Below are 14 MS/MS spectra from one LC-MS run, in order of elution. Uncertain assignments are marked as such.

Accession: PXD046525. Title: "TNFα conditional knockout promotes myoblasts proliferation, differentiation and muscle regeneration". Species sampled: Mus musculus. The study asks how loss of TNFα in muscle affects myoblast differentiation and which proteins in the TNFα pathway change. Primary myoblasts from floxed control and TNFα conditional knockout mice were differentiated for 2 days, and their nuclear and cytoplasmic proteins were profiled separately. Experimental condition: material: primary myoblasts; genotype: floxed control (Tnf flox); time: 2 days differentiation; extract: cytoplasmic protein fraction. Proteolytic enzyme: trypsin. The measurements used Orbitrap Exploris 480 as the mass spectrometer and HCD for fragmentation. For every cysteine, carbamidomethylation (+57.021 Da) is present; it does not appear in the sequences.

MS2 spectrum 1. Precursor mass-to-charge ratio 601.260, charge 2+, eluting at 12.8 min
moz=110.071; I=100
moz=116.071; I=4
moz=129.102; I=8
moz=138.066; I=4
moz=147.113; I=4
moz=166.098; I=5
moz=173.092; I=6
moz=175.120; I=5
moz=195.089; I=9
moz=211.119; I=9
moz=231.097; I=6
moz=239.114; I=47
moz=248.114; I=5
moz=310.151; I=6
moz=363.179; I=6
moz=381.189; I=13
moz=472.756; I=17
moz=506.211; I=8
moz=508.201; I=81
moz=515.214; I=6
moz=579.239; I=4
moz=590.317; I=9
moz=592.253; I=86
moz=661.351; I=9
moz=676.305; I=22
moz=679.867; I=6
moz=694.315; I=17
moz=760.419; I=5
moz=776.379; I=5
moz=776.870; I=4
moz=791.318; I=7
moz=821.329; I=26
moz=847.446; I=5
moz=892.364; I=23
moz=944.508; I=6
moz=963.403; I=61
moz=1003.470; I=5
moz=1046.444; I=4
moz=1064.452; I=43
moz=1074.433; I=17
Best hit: HTAAPTDPTDGP with a sodium ion in place of a proton (+21.982 Da) (unlocalised) (0.90)
Ion assignments:
  116.07 y1
  173.09 y2
  508.20 y5
  821.33 y8
  892.36 y9
  963.40 y10
  1064.45 y11
  239.11 b2
  310.15 b3
  381.19 b4
  694.32 b7
  515.21 b10^2
  1046.44 y11-H2O
  363.18 b4-H2O
  676.31 b7-H2O
  506.21 b10-H2O^2
  211.12 a2
  592.25 p-H2O^2
  110.07 imm. H

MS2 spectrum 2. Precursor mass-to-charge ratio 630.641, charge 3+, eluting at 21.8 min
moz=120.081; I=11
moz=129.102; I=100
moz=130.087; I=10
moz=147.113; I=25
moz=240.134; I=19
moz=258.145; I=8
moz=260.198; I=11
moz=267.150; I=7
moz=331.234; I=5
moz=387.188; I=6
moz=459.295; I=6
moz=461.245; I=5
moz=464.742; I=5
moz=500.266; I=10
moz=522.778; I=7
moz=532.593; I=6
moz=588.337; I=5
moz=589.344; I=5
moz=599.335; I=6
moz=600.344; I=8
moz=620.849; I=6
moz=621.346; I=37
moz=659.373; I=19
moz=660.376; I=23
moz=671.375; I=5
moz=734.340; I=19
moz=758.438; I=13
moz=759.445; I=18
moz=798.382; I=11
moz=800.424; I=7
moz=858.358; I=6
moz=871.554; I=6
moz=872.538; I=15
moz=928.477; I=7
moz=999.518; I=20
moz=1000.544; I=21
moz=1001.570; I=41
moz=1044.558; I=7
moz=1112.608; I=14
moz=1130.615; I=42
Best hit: FFKN(deam)GDTASPKEYTAGR (0.55)
Ion assignments:
  461.25 y8^2
  734.34 y14^2
  798.38 y15^2
  532.59 y15^3
  267.15 a2
  120.08 imm. F

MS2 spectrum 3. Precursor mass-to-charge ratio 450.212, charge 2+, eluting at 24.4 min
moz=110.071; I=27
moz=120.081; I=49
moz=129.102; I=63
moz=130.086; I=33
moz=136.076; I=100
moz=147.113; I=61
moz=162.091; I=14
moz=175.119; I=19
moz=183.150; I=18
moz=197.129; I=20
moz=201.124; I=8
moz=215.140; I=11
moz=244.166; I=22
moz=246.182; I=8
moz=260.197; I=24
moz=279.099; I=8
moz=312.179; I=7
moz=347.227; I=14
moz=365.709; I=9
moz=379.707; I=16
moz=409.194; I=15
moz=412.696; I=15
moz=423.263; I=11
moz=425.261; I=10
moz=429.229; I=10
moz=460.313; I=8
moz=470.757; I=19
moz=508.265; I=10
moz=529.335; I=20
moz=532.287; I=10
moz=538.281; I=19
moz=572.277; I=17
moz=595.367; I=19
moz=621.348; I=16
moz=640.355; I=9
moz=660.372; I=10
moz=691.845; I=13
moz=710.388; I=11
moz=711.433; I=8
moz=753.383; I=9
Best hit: ES(-h2o)YDYLK (0.55); or E(-h2o)SYDYLK (0.30)
The site of the modification is ambiguous.
Ion assignments (best match):
  147.11 y1
  260.20 y2
  423.26 y3
  538.28 y4
  129.10 y1-H2O
  130.09 y1-NH3
  136.08 imm. Y

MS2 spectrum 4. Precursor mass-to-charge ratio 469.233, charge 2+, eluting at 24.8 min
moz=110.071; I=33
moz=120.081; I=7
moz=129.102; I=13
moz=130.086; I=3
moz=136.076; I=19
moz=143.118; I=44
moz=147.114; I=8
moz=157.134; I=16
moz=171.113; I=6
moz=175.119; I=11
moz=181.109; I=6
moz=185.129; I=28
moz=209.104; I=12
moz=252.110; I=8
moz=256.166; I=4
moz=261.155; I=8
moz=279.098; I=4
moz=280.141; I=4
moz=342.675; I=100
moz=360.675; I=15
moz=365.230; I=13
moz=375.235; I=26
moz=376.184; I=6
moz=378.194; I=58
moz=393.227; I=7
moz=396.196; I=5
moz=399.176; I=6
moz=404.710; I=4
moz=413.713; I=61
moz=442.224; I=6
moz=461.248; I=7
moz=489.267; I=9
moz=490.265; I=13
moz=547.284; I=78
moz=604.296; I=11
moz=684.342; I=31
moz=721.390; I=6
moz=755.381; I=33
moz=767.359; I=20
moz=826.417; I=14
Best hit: GIYDIDNK (0.90)
Ion assignments:
  147.11 y1
  261.16 y2
  376.18 y3
  489.27 y4
  604.30 y5
  767.36 y6
  171.11 b2
  129.10 y1-H2O
  130.09 y1-NH3
  143.12 a2
  136.08 imm. Y

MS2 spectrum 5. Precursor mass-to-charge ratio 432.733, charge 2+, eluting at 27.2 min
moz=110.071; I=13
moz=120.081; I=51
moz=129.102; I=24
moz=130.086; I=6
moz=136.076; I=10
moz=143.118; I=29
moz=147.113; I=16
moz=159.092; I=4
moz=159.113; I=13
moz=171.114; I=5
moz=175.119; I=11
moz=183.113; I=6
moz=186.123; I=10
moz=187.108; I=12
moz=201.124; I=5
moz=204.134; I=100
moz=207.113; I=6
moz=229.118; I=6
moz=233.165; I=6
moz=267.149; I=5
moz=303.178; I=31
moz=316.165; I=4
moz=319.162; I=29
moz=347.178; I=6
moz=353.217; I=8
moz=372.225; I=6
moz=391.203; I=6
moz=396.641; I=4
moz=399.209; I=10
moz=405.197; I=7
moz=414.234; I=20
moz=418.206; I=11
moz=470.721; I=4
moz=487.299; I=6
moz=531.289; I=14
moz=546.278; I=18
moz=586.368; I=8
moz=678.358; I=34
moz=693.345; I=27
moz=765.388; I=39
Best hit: VSFIDQR (0.99)
Ion assignments:
  175.12 y1
  303.18 y2
  418.21 y3
  531.29 y4
  678.36 y5
  765.39 y6
  187.11 b2
  316.17 b3-H2O
  159.11 a2
  120.08 imm. F

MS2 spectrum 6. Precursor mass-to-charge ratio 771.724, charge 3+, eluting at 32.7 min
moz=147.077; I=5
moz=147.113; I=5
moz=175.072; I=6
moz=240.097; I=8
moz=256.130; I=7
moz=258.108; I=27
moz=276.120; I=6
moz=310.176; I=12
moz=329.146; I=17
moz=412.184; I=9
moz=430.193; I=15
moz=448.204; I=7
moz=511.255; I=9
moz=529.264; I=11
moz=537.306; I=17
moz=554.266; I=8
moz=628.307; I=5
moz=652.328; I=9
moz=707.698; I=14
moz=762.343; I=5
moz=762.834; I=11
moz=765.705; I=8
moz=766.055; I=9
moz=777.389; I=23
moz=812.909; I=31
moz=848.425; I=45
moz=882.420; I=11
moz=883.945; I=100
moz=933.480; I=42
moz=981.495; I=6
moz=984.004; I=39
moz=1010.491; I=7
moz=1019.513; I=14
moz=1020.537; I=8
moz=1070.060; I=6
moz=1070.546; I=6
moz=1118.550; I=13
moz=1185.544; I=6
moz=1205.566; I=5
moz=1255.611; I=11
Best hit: SSTATVAAAGQIHHVTEN(deam)GGLYK (0.99)
Ion assignments:
  147.11 y1
  310.18 y2
  537.31 y5
  652.33 y6
  882.42 y8
  981.50 y9
  1118.55 y10
  1255.61 y11
  628.31 y11^2
  777.39 y14^2
  812.91 y15^2
  848.43 y16^2
  883.95 y17^2
  933.48 y18^2
  984.00 y19^2
  1019.51 y20^2
  175.07 b2
  276.12 b3
  448.20 b5
  258.11 b3-H2O
  329.15 b4-H2O
  430.19 b5-H2O
  529.26 b6-H2O
  147.08 a2

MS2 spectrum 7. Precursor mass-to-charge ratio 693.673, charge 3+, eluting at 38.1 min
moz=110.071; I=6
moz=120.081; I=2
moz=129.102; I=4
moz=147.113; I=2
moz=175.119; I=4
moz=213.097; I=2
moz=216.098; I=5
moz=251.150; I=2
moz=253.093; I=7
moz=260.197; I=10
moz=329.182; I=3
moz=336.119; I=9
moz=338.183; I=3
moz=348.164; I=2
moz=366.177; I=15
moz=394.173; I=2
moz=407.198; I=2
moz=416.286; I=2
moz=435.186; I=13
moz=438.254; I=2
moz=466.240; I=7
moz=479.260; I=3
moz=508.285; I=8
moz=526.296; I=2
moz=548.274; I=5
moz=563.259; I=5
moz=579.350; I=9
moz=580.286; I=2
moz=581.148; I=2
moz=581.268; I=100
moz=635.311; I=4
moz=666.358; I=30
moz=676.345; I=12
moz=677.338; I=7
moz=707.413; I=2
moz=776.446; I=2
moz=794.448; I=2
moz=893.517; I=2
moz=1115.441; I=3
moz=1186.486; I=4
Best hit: unassigned

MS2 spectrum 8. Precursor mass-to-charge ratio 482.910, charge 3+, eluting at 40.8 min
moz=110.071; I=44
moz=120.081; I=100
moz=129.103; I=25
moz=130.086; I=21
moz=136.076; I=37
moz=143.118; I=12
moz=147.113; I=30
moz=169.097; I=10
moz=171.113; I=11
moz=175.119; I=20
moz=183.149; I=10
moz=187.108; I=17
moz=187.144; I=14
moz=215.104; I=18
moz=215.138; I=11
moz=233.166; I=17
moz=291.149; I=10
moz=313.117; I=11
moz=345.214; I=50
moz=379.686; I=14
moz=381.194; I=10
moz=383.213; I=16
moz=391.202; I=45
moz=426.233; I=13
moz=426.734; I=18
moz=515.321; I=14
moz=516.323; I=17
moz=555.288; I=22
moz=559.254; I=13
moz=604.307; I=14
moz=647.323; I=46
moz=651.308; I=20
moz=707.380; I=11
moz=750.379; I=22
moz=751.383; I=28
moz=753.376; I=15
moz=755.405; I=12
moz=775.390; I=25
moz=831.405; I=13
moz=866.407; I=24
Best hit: GDT(-h2o)GVFLQYTHAR (0.55); or GD(-h2o)TGVFLQYTHAR (0.30)
The site of the modification is ambiguous.
Ion assignments (best match):
  175.12 y1
  383.21 y3
  647.32 y5
  775.39 y6
  313.12 b4
  559.25 b6
  379.69 y6-NH3^2
  110.07 imm. H
  120.08 imm. F
  136.08 imm. Y

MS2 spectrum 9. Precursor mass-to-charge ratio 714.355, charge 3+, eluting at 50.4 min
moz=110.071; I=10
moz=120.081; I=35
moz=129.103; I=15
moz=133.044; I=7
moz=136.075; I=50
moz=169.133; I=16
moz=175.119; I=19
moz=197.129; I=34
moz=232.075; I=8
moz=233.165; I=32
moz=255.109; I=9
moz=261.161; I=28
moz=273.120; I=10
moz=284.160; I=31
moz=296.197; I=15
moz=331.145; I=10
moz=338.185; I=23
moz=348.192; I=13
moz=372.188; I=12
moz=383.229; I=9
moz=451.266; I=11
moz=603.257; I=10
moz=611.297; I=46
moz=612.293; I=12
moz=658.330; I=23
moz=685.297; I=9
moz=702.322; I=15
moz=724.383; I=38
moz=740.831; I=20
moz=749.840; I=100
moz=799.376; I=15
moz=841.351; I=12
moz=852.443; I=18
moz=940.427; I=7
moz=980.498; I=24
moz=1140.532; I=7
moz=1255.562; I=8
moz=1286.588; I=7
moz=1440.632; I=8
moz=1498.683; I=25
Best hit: FLSPVVPN(deam)YDNVHPNYHK (0.75); or FLSPVVPNYDN(deam)VHPNYHK (0.10)
The site of the modification is ambiguous.
Ion assignments (best match):
  658.33 y5
  1286.59 y10
  1498.68 y12
  749.84 y12^2
  799.38 y13^2
  261.16 b2
  348.19 b3
  129.10 y1-H2O
  740.83 y12-H2O^2
  233.17 a2
  169.13 PV-CO internal
  197.13 PV internal
  284.16 SPV internal
  296.20 PVV internal
  383.23 SPVV internal
  110.07 imm. H
  120.08 imm. F
  136.08 imm. Y

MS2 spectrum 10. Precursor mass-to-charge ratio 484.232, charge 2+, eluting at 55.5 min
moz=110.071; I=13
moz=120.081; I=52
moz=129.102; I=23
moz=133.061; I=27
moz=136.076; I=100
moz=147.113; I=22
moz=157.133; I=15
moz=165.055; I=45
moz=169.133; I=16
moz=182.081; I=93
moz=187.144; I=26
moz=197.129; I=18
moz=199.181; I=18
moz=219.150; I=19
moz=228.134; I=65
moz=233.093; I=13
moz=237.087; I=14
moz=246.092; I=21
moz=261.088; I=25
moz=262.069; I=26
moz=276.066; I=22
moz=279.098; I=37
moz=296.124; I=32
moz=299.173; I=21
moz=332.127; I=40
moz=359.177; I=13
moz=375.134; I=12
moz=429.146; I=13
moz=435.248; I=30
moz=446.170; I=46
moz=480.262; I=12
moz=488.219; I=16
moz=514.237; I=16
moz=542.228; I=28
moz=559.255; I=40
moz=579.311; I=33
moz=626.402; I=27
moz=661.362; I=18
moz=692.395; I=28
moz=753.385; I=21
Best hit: LNMEAINY (0.99)
Ion assignments:
  182.08 y1
  296.12 y2
  228.13 b2
  359.18 b3
  488.22 b4
  559.26 b5
  279.10 y2-NH3
  542.23 b5-NH3
  299.17 AIN internal
  332.13 MEA internal
  375.13 NME internal
  446.17 NMEA internal
  136.08 imm. Y

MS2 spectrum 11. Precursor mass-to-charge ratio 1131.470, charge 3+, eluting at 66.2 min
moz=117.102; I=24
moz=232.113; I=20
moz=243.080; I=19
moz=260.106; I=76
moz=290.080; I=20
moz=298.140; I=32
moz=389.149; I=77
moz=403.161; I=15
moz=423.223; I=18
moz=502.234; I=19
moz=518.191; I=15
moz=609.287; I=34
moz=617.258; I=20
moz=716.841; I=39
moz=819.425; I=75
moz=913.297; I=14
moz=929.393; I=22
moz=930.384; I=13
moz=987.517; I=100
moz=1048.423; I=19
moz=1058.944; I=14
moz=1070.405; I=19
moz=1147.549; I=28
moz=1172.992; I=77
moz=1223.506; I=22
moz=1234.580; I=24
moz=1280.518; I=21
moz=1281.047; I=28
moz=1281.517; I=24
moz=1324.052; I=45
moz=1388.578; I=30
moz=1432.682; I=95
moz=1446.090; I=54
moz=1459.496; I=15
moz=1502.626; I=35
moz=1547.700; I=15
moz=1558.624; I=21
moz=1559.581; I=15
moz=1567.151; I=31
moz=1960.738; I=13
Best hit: unassigned

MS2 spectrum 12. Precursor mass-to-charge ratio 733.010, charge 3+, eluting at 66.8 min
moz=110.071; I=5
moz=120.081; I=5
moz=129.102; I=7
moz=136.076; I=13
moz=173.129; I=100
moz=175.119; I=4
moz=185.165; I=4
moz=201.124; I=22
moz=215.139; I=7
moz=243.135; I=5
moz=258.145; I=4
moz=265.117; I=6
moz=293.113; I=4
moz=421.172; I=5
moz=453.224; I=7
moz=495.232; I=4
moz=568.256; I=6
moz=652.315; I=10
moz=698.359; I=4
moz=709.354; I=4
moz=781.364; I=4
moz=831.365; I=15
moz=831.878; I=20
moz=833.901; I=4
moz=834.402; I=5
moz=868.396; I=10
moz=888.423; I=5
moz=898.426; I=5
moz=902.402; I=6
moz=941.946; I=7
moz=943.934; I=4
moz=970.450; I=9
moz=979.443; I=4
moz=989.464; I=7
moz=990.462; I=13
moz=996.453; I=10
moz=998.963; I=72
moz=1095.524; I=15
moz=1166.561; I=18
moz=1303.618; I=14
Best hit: SLGGSESYLHAVQSNVDMFR (0.90)
Ion assignments:
  175.12 y1
  453.22 y3
  568.26 y4
  781.36 y6
  868.40 y7
  996.45 y8
  1095.52 y9
  1166.56 y10
  1303.62 y11
  652.32 y11^2
  833.90 y14^2
  898.43 y15^2
  941.95 y16^2
  970.45 y17^2
  998.96 y18^2
  201.12 b2
  258.15 b3
  173.13 a2
  110.07 imm. H
  120.08 imm. F
  136.08 imm. Y
  834.40 y14^2 iso1

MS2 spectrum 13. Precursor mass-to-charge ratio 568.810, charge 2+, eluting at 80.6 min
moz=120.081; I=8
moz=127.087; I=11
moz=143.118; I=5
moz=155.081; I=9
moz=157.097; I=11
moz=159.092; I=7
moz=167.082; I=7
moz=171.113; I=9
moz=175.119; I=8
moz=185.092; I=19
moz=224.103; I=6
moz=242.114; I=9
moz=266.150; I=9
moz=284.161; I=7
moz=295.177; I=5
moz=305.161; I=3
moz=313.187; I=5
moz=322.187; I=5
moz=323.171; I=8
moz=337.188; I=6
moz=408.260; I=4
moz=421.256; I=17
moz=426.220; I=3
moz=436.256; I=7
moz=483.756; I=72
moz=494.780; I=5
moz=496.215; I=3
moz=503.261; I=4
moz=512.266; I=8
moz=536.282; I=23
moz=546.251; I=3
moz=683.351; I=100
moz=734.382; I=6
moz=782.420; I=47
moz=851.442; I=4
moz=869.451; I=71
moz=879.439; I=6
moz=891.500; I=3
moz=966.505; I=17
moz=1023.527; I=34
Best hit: LGPSVFDVFR (0.99)
Ion assignments:
  175.12 y1
  322.19 y2
  421.26 y3
  536.28 y4
  683.35 y5
  782.42 y6
  869.45 y7
  966.51 y8
  483.76 y8^2
  1023.53 y9
  512.27 y9^2
  171.11 b2
  305.16 y2-NH3
  851.44 y7-H2O
  426.22 y7-H2O^2
  503.26 y9-H2O^2
  337.19 b4-H2O
  436.26 b5-H2O
  143.12 a2
  127.09 GP-CO internal
  155.08 GP internal
  157.10 PS-CO internal
  167.08 PS-H2O internal
  185.09 PS internal
  224.10 GPS-H2O internal
  242.11 GPS internal
  266.15 PSV-H2O internal
  284.16 PSV internal
  120.08 imm. F

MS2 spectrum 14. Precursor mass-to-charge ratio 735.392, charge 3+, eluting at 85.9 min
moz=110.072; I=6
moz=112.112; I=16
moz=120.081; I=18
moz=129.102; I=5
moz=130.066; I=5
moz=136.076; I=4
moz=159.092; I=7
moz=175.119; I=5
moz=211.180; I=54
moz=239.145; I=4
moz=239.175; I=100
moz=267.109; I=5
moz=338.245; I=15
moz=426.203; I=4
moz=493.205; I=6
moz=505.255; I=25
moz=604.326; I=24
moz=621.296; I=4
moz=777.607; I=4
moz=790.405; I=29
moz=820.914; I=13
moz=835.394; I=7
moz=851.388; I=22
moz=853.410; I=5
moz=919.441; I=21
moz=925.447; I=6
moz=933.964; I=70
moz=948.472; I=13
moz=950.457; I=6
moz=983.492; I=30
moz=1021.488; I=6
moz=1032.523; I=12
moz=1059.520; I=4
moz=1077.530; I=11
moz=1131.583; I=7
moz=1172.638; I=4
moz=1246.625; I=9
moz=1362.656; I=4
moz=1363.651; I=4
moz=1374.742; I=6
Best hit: (+26)-VLVPEHEKDVLEWVACVR (0.85)
Ion assignments:
  175.12 y1
  505.26 y4
  604.33 y5
  790.41 y6
  919.44 y7
  1032.52 y8
  1131.58 y9
  1246.63 y10
  1374.74 y11
  820.91 y13^2
  933.96 y15^2
  983.49 y16^2
  239.18 b2
  338.25 b3
  1172.64 b10
  925.45 y15-NH3^2
  211.18 a2
  267.11 EH internal
  493.21 PEHE internal
  621.30 PEHEK internal
  110.07 imm. H
  159.09 imm. W